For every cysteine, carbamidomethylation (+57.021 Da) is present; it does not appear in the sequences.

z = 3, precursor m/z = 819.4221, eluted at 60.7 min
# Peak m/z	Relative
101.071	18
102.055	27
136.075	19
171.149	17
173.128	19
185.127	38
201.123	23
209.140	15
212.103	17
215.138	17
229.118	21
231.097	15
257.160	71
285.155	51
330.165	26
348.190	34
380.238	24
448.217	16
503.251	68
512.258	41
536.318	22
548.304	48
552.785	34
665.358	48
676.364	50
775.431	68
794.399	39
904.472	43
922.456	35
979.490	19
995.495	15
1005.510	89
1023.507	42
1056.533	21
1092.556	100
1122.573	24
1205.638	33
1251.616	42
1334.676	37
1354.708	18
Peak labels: 101.07 is Q immonium, 102.06 is E immonium, 136.08 is Y immonium, 173.13 is int(TV-CO), 185.13 is y(1), 201.12 is int(TV), 229.12 is int(VE), 231.10 is int(TE), 330.17 is int(TVE), 348.19 is y(2), 503.25 is b(8)-H2O^2+, 512.26 is b(8)^2+, 536.32 is b(4), 548.30 is y(4), 552.79 is b(9)-H2O^2+, 665.36 is b(5), 676.36 is y(5), 775.43 is y(6), 794.40 is b(6), 904.47 is y(7), 922.46 is b(7), 1023.51 is b(8), 1092.56 is y(9), 1122.57 is b(9), 1205.64 is y(10), 1251.62 is b(10), 1334.68 is y(11)
Possible identities:
* R(+10)QQLEEQTVELSTEVQSLYR(+10)	high, 99%
Mods: a heavy SILAC label on R1 and a heavy SILAC label on R20; Elemental formula: C91[13C]12H170N22[15N]8O38; Theoretical neutral mass: 2455.2458 Da; Error: -0.5 ppm; Bond coverage: 14 of 19; Protein: DNA repair protein RAD50 (RAD50, Q92878); Species: Homo sapiens; Observed mass: 2455.244 Da

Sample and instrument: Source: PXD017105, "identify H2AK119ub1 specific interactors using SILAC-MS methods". Sampled organism(s): Homo sapiens. Conditions of this sample: strain: HEK293T; material: nuclear extract pull-down; extract: mononucleosome pull-down, in-gel digest; bait: H2AK119ub1 mononucleosome and unmodified H2A mononucleosome mixed. Proteins were subjected to digestion with trypsin. Spectra were acquired by HCD fragmentation; the instrument was Q Exactive.